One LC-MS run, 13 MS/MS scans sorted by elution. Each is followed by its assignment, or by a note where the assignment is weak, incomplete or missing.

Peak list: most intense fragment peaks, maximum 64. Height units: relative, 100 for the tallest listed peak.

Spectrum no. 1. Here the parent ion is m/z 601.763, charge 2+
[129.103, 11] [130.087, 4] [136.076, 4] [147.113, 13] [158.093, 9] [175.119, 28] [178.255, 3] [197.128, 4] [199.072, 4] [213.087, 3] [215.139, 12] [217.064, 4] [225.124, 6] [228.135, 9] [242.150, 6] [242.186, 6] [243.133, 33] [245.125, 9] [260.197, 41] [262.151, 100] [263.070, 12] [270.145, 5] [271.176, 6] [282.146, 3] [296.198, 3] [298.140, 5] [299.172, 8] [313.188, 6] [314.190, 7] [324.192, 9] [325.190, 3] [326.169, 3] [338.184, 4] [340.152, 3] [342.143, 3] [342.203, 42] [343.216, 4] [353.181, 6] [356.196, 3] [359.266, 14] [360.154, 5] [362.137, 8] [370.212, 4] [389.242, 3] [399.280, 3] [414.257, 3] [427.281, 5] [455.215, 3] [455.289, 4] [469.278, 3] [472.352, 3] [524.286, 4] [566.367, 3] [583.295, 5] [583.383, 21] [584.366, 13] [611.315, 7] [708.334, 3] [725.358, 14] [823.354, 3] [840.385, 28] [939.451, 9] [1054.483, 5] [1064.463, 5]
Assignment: M[Oxidation]DVDNSSVYR selected as M+1 (prob. 99%)
Peak annotations:
175.12,y1+
338.18,y2+
524.29,y4+
611.32,y5+
725.36,y6+
840.39,y7+
939.45,y8+
1054.48,y9+
263.07,b2+
362.14,b3+
158.09,y1-NH3+
708.33,y6-NH3+
823.35,y7-NH3+
199.07,b2-CH4SO+
298.14,b3-CH4SO+
136.08,immonium Y

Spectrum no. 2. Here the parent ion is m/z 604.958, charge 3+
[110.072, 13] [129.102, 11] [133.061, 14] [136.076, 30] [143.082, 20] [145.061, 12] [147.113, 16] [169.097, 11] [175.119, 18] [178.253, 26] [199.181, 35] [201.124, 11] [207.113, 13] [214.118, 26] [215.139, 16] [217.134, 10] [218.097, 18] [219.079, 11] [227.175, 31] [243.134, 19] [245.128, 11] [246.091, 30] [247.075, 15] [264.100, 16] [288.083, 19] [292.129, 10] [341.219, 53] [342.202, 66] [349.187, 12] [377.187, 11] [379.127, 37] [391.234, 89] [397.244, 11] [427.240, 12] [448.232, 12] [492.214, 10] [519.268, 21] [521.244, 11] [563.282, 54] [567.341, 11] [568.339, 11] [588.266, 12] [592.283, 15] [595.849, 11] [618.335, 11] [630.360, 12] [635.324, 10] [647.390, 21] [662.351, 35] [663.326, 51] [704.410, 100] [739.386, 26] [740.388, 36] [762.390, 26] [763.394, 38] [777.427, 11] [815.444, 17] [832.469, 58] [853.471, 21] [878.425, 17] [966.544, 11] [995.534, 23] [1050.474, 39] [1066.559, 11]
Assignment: GSPAHAAAVN[Deamidated]GDTVGDPFK selected as M+1 (prob. 90%)
Peak annotations:
147.11,y1+
391.23,y3+
563.28,y5+
662.35,y6+
763.39,y7+
878.43,y8+
1050.47,y10+
145.06,b2+
521.24,b6+
592.28,b7+
663.33,b8+
762.39,b9+
129.10,y1-H2O+
214.12,a3+
635.32,a8+
288.08,int N[Deamidated]GD
448.23,int PAHAA
519.27,int PAHAAA
110.07,immonium H

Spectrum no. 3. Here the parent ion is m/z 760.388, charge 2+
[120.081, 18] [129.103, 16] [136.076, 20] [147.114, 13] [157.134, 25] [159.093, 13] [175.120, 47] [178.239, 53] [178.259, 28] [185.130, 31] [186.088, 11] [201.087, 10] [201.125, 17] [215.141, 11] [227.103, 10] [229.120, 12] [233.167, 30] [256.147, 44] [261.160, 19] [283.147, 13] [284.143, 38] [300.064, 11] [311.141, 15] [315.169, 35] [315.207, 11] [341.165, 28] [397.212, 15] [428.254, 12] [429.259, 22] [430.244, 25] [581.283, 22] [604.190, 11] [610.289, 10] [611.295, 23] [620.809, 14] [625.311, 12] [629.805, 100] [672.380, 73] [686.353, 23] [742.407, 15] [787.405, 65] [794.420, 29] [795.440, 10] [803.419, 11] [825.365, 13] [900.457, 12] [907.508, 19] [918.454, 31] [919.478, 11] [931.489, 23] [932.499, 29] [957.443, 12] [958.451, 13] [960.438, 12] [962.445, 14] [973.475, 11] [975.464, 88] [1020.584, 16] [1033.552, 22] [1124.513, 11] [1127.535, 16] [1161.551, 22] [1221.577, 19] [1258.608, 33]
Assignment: FLPWGMDGGKPGTR selected as M+1 (prob. 90%)
Peak annotations:
175.12,y1+
430.24,y4+
672.38,y7+
787.41,y8+
918.45,y9+
975.46,y10+
1161.55,y11+
581.28,y11++
1258.61,y12+
629.81,y12++
686.35,y13++
261.16,b2+
957.44,y10-H2O+
958.45,y10-NH3+
620.81,y12-H2O++
233.17,a2+
256.15,int PW-CO
284.14,int PW
341.17,int PWG
120.08,immonium F
159.09,immonium W

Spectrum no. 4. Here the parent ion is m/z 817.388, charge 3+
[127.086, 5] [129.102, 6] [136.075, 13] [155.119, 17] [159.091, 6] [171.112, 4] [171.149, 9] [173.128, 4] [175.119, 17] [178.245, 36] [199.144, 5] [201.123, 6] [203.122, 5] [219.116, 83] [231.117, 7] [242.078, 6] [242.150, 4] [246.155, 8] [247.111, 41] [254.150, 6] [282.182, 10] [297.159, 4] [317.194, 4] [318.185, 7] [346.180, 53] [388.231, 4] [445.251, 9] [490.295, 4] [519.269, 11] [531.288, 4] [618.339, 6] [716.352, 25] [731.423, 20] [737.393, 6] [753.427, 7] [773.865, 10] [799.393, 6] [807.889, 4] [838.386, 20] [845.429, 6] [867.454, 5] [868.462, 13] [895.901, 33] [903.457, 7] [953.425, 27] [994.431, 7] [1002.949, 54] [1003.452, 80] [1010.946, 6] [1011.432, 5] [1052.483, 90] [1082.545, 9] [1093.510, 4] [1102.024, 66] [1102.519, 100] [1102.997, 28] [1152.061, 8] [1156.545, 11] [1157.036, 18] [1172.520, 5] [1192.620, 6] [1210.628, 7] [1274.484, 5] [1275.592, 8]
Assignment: M[Oxidation]VVVVDDEDRENEGDLVMAAAR selected as M+1 (prob. 99%)
Peak annotations:
175.12,y1+
246.16,y2+
317.19,y3+
388.23,y4+
519.27,y5+
618.34,y6+
731.42,y7+
903.46,y9+
1275.59,y12+
716.35,y13++
773.87,y14++
838.39,y15++
895.90,y16++
953.43,y17++
1002.95,y18++
1052.48,y19++
1102.02,y20++
247.11,b2+
346.18,b3+
445.25,b4+
994.43,y18-NH3++
282.18,b3-CH4SO+
1156.55,b10-H2O+
219.12,a2+
318.19,a3+
171.15,int VV-CO
199.14,int VV
203.12,int VM-CO
231.12,int VM
1003.45,y18++ isotope
1102.52,y20++ isotope

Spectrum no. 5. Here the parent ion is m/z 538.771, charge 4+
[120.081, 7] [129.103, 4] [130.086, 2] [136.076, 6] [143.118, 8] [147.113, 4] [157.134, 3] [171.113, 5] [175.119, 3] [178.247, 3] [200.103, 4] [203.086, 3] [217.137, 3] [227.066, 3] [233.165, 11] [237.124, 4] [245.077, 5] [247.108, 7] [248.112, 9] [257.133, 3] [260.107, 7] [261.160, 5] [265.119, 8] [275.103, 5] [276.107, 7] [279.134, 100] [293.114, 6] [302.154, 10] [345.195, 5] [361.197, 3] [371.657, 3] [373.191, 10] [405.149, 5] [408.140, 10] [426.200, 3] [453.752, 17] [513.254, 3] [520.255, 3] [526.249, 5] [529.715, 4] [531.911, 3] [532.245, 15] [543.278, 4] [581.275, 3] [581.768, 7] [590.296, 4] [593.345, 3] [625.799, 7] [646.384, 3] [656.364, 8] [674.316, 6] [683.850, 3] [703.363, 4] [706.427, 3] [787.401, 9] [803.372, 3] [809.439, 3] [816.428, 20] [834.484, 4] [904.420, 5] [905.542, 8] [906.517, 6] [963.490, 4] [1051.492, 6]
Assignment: LDKGEIMIAQFTEHTSAMK selected as M+2 (prob. 98%)
Peak annotations:
147.11,y1+
803.37,y7+
904.42,y8+
1051.49,y9+
526.25,y9++
625.80,y11++
543.28,b5+
656.36,b6+
787.40,b7+
129.10,y1-H2O+
130.09,y1-NH3+
581.28,y10-H2O++
581.77,y10-NH3++
120.08,immonium F

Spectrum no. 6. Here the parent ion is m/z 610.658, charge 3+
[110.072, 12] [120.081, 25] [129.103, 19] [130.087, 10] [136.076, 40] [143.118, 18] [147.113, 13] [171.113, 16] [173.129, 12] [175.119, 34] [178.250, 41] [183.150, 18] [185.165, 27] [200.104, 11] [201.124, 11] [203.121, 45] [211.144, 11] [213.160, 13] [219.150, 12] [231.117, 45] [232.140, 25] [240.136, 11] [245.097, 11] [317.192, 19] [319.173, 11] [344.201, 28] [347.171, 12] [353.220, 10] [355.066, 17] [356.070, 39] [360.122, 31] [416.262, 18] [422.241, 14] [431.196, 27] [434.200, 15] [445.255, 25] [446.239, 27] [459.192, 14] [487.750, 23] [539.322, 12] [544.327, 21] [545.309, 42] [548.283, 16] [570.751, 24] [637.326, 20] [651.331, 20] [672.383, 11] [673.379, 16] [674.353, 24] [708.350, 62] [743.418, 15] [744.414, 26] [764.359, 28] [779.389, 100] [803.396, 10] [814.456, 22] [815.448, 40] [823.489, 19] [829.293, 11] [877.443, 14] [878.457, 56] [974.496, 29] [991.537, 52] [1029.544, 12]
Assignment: LGSVSIPM[Oxidation]DVAAQVVN[Deamidated]GR (prob. 60%); or LGSVSIPM[Oxidation]DVAAQVVNGR selected as M+1 (prob. 30%)
Either deamidation, or the instrument picked a heavier isotope.
Peak annotations under the best match:
175.12,y1+
232.14,y2+
347.17,y3+
446.24,y4+
545.31,y5+
673.38,y6+
744.41,y7+
815.45,y8+
1029.54,y10+
637.33,y12++
171.11,b2+
240.14,b3-H2O+
539.32,b6-H2O+
143.12,a2+

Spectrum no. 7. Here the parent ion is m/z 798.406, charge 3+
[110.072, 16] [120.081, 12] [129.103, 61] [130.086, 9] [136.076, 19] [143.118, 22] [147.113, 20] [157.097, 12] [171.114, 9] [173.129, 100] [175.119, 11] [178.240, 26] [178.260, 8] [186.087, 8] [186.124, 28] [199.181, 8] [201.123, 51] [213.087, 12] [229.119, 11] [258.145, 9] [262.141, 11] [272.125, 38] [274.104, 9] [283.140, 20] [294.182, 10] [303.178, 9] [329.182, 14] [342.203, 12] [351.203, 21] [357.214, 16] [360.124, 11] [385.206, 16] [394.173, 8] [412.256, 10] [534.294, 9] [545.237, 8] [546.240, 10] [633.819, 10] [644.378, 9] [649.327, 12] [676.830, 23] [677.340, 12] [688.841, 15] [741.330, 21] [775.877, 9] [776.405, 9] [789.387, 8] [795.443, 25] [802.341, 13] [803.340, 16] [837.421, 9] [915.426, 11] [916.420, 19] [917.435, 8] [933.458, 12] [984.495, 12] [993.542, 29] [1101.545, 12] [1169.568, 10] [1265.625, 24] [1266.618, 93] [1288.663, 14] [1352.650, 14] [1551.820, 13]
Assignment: GVDIISLGIGDPDM[Oxidation]PTPSHVIDK selected as M+1 (prob. 90%)
Peak annotations:
147.11,y1+
262.14,y2+
795.44,y7+
993.54,y9+
1352.65,y12+
676.83,y12++
157.10,b2+
272.13,b3+
385.21,b4+
130.09,y1-NH3+
357.21,y3-H2O+
129.10,a2+
258.15,int SLG
342.20,int DII
360.12,int PDM[Oxidation]
649.33,int PSHVID
110.07,immonium H

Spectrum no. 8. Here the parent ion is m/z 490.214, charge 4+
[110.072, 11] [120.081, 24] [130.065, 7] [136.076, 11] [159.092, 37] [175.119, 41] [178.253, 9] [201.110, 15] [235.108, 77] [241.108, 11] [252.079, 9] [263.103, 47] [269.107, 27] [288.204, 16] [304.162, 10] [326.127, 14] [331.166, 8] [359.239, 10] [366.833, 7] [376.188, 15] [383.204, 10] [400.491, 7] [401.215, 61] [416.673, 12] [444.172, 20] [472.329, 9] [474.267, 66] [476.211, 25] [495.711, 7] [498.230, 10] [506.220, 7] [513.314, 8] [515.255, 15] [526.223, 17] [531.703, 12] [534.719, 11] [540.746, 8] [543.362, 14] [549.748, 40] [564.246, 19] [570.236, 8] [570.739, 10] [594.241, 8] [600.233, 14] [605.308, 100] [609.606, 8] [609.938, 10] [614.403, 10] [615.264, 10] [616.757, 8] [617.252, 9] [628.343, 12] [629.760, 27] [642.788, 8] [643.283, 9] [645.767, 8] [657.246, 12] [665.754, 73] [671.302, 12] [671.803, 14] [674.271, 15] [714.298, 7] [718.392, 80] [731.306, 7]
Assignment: MHGYQGWFGLDINPER with a calcium ion in place of two protons (+37.947 Da) (unlocalised) (prob. 90%)
Peak annotations:
175.12,y1+
304.16,y2+
401.22,y3+
201.11,y3++
515.26,y4+
628.34,y5+
476.21,y8++
549.75,y9++
642.79,y10++
671.30,y11++
609.61,y15+++
269.11,b2+
326.13,b3+
617.25,b5+
674.27,b6+
665.75,b11++
383.20,y3-H2O+
498.23,y4-NH3+
540.75,y9-H2O++
657.25,b6-NH3+
241.11,a2+
110.07,immonium H
120.08,immonium F
136.08,immonium Y
159.09,immonium W
609.94,y15+++ isotope
671.80,y11++ isotope

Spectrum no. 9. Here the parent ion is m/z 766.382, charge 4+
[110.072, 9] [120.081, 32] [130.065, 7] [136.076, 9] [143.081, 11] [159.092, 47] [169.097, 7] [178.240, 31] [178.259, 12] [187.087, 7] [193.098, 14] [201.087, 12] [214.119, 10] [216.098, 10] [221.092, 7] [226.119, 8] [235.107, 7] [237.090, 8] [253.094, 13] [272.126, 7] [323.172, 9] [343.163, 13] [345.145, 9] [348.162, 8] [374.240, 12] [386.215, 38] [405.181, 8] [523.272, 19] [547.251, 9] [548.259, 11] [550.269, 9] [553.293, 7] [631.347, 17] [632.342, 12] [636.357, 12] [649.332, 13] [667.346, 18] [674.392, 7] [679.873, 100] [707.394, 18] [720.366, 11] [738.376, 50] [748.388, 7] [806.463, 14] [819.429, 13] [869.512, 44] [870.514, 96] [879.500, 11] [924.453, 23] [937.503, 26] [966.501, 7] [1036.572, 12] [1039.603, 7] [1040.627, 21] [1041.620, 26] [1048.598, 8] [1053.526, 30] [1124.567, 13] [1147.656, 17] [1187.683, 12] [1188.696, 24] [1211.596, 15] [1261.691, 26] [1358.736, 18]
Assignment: HDLTTVAWFSQESSNPPQVMVALHPNR selected as M+1 (prob. 95%)
Peak annotations:
386.22,y3+
523.27,y4+
636.36,y5+
707.39,y6+
806.46,y7+
937.50,y8+
1036.57,y9+
1261.69,y11+
631.35,y11++
1358.74,y12+
679.87,y12++
253.09,b2+
667.35,b6+
738.38,b7+
924.45,b8+
348.16,b3-H2O+
550.27,b5-H2O+
649.33,b6-H2O+
720.37,b7-H2O+
1053.53,b9-H2O+
216.10,int SQ
226.12,int PQ
235.11,int FS
323.17,int PPQ
110.07,immonium H
120.08,immonium F
159.09,immonium W

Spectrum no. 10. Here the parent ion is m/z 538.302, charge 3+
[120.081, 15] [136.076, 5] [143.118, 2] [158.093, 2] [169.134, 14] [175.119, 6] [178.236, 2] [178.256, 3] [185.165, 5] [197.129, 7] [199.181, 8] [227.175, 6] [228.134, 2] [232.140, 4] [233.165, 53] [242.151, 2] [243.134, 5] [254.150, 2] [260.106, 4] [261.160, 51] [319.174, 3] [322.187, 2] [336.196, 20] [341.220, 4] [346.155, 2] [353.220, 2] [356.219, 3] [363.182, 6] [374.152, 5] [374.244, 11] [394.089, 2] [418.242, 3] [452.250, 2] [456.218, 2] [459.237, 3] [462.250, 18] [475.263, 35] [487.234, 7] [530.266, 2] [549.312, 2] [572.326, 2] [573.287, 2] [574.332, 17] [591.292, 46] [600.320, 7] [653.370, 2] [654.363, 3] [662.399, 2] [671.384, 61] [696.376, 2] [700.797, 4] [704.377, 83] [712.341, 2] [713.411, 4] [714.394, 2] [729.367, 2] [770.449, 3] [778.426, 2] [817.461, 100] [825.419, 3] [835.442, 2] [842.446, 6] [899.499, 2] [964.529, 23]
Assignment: MQNILLEVPVGVSGR selected as M+1 (prob. 99%)
Peak annotations:
175.12,y1+
232.14,y2+
319.17,y3+
418.24,y4+
475.26,y5+
574.33,y6+
671.38,y7+
336.20,y7++
770.45,y8+
899.50,y9+
260.11,b2+
374.15,b3+
487.23,b4+
600.32,b5+
713.41,b6+
842.45,b7+
158.09,y1-NH3+
653.37,y7-H2O+
654.36,y7-NH3+
696.38,b6-NH3+
825.42,b7-NH3+
346.16,a3+
459.24,a4+
572.33,a5+
254.15,int PVG
341.22,int NIL
353.22,int VPVG
356.22,int LLE

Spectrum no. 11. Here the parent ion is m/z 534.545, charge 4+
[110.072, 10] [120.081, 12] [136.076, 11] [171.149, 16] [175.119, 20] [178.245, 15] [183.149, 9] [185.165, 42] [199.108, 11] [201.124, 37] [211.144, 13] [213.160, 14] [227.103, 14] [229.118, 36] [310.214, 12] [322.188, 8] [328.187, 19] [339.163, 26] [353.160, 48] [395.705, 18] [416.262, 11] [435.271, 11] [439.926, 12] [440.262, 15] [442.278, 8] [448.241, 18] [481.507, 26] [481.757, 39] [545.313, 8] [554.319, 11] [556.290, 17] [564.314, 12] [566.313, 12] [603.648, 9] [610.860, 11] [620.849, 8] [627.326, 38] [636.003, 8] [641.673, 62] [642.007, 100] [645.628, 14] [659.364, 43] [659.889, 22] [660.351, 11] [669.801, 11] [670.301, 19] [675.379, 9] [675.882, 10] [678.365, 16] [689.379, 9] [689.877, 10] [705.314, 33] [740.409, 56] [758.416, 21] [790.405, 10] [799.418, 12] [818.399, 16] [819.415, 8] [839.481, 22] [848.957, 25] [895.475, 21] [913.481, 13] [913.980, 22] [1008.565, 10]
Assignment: VLPEVEIPLVIHVNELQR with a calcium ion in place of two protons (+37.947 Da) (unlocalised) (prob. 90%)
Peak annotations:
175.12,y1+
416.26,y3+
758.42,y6+
895.48,y7+
448.24,y7++
1008.57,y8+
554.32,y9++
610.86,y10++
439.93,y11+++
799.42,y13++
848.96,y14++
566.31,y14+++
913.48,y15++
641.67,y16+++
481.51,y16++++
213.16,b2+
310.21,b3+
705.31,b6+
818.40,b7+
689.38,b12++
740.41,y6-H2O+
185.17,a2+
790.41,a7+
110.07,immonium H
440.26,y11+++ isotope
481.76,y16++++ isotope
642.01,y16+++ isotope
689.88,b12++ isotope
913.98,y15++ isotope

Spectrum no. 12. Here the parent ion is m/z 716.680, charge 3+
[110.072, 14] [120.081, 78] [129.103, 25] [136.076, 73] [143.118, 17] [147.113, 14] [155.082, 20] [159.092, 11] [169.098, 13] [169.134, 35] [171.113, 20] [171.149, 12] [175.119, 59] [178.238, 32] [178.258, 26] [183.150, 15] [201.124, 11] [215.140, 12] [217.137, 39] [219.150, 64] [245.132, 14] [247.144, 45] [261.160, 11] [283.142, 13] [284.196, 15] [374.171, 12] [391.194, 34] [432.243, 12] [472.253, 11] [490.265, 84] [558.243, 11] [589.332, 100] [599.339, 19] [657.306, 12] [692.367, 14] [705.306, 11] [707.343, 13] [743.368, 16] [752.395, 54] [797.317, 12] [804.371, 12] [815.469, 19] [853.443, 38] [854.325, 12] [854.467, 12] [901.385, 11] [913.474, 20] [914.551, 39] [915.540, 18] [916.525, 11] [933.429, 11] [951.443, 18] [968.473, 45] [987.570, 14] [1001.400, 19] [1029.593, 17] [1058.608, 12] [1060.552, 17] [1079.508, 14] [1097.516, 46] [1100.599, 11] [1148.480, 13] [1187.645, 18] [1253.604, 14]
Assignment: FVFPGMGSAGVEDTYVVTDR selected as M+1 (prob. 99%)
Peak annotations:
175.12,y1+
391.19,y3+
490.27,y4+
589.33,y5+
752.40,y6+
853.44,y7+
968.47,y8+
1097.52,y9+
1253.60,y11+
247.14,b2+
951.44,b10+
374.17,y3-NH3+
472.25,y4-H2O+
1079.51,y9-H2O+
933.43,b10-H2O+
219.15,a2+
155.08,int PG
201.12,int VT
120.08,immonium F
136.08,immonium Y

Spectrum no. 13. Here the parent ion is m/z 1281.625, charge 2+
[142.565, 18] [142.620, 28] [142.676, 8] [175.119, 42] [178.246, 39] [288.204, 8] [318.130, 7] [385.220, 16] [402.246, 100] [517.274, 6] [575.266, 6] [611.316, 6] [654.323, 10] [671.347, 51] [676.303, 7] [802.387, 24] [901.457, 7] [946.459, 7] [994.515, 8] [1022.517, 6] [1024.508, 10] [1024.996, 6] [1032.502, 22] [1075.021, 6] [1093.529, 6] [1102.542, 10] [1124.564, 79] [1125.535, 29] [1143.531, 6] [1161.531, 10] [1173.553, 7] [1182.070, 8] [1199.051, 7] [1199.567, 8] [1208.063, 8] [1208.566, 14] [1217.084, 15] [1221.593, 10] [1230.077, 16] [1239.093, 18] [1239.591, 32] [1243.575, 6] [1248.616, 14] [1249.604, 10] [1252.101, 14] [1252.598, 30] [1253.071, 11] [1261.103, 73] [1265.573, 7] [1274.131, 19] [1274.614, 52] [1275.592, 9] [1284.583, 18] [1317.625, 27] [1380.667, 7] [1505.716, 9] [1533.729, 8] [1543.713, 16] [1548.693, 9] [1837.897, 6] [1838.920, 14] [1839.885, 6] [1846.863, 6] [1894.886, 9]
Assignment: TTDVTGVVNLP[Oxidation]EGVEMVMPGDNIR selected as M+3 (prob. 90%)
Peak annotations:
175.12,y1+
288.20,y2+
402.25,y3+
517.27,y4+
671.35,y6+
802.39,y7+
901.46,y8+
1032.50,y9+
1161.53,y10+
1317.63,y12+
318.13,b3+
575.27,b6+
385.22,y3-NH3+
654.32,y6-NH3+
1143.53,y10-H2O+
1243.58,y11-NH3+

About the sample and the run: The sample is from Moorella thermoacetica ATCC 39073. Sample conditions: strain: ATCC 39073. The protease used was trypsin. Instrument used: Orbitrap Fusion Lumos. Fragmentation used: HCD.